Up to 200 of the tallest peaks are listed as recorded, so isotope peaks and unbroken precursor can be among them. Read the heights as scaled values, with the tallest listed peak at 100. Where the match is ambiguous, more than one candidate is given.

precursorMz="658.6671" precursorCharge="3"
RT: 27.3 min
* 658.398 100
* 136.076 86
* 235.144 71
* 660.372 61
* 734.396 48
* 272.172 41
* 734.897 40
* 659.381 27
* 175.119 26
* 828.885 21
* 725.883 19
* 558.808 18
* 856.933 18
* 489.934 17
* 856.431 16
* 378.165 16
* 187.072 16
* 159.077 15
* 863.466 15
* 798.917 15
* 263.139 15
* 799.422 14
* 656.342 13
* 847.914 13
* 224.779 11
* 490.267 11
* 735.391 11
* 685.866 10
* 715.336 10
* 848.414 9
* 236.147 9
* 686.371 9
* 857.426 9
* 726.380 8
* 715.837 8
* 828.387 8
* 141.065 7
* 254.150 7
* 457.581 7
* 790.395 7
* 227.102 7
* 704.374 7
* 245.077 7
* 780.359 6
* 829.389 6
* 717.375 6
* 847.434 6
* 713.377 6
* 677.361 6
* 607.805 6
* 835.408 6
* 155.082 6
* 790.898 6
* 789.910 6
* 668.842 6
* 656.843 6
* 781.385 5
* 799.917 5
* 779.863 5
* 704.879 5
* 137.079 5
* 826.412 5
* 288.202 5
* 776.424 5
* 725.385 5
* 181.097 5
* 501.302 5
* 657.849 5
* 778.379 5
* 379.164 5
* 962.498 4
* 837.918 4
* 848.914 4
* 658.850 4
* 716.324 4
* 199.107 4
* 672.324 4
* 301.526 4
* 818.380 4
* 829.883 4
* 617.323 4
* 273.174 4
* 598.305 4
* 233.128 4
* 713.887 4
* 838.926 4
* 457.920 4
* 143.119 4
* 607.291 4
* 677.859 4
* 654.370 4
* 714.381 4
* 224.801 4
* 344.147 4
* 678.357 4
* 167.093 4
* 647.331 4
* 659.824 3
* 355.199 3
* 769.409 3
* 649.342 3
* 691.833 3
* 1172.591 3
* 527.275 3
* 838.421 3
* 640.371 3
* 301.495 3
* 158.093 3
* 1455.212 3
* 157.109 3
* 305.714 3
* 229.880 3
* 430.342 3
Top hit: YVDEPPYATAGRPREPR (fairly confident)
Molecular formula: C87H132N26O27
Precursor mass error: +2.0 ppm
Bonds covered: 7 of 16
Protein match: Acyl-CoA thioesterase II (tesB, A0ABY6I5I1)
Location: 164-180
Order not shown by the fragments: Y1-V2, P6-R12, P13-E15
Fragment ions:
175.119  y(1)
272.172  y(2)
654.370  y(5)
685.866  y(12) 2+
734.396  y(13) 2+
798.917  y(14) 2+
856.431  y(15) 2+
263.139  b(2)
378.165  b(3)
157.109  y(1)-H2O
158.093  y(1)-NH3
677.361  y(12)-NH3 2+
725.385  y(13)-H2O 2+
725.883  y(13)-NH3 2+
789.910  y(14)-H2O 2+
847.914  y(15)-NH3 2+
778.379  b(14)-H2O 2+
235.144  a(2)
199.107  internal-EP-CO
227.102  internal-EP
245.077  internal-DE
344.147  internal-VDE
136.076  Y immonium
137.079  Y immonium isotope
236.147  a(2) isotope
273.174  y(2) isotope
677.859  y(12)-NH3 2+ isotope
678.357  y(12)-NH3 2+ 2nd isotope
686.371  y(12) 2+ isotope
726.380  y(13)-NH3 2+ isotope
734.897  y(13) 2+ isotope
799.422  y(14) 2+ isotope
799.917  y(14) 2+ 2nd isotope
848.414  y(15)-NH3 2+ isotope
848.914  y(15)-NH3 2+ 2nd isotope
856.933  y(15) 2+ isotope

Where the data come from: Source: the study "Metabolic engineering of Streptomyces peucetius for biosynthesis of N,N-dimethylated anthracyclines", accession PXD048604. The sample was sourced from Streptomyces peucetius subsp. caesius. Peptides were generated by digestion with trypsin. The mass spectrometer used was Q Exactive HF, with HCD as the fragmentation method.